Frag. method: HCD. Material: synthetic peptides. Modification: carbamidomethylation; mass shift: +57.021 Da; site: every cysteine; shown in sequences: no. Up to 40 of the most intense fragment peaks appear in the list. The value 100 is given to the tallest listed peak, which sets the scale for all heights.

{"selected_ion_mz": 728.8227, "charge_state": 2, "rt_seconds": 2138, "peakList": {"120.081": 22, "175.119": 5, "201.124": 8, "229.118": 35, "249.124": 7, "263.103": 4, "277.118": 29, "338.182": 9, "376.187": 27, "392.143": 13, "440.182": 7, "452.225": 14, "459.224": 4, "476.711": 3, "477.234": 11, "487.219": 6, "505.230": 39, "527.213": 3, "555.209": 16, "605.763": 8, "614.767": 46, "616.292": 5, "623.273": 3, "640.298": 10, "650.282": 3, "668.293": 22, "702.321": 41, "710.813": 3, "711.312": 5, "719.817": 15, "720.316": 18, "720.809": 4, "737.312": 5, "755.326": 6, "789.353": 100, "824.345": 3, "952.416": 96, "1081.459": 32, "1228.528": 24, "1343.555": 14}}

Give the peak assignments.
120.081  immonium F
175.119  y1
201.124  a2
229.118  b2
249.124  int(FE-CO)
263.103  int(DF)
277.118  int(FE)
338.182  y2
376.187  b3
392.143  int(DFE)
440.182  int(FEY)
452.225  y3
476.711  y7²⁺
477.234  a4
487.219  b4-H2O
505.230  b4
527.213  int(FEYS)
555.209  int(DFEY)
605.763  y9-H2O²⁺
614.767  y9²⁺
640.298  a5
650.282  b5-H2O
668.293  b5
702.321  y5
719.817  prec-H2O²⁺
720.316  prec-NH3²⁺
737.312  b6-H2O
755.326  b6
789.353  y6
824.345  b7-H2O
952.416  y7
1081.459  y8
1228.528  y9
1343.555  y10

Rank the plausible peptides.
- IDFEYSSYNYR | 99%